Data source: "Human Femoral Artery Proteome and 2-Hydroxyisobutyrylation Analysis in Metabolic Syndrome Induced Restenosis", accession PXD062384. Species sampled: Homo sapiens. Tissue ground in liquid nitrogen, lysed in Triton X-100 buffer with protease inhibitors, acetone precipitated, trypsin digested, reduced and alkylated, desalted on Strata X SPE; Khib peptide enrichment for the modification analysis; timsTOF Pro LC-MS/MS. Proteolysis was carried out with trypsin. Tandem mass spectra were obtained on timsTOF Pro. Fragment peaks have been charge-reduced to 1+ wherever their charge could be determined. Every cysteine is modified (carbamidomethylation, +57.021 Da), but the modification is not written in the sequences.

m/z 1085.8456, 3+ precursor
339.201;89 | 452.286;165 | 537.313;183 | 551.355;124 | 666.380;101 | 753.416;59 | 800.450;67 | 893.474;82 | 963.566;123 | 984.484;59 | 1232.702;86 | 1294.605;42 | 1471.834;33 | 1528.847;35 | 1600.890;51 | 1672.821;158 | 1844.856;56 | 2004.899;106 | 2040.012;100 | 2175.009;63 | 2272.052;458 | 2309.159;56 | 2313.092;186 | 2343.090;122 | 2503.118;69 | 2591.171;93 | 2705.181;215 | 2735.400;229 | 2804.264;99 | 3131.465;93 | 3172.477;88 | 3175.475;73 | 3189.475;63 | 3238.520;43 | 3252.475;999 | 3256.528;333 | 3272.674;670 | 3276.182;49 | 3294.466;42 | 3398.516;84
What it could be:
  (+26.02)-ALGALVDSCAPGLCPDWDSWDASKPVTNAR: 0.35
Precursor neutral mass: 3254.515 Da
Peaks accounted for: b4 = 339.201; b5 = 452.286; b6 = 551.355; b7 = 666.380; b8 = 753.416; b10 = 984.484; y16 = 1844.856; y17 = 2004.899; y19 = 2175.009; y20 = 2272.052; y21 = 2343.090; y22 = 2503.118; y24 = 2705.181; y25 = 2804.264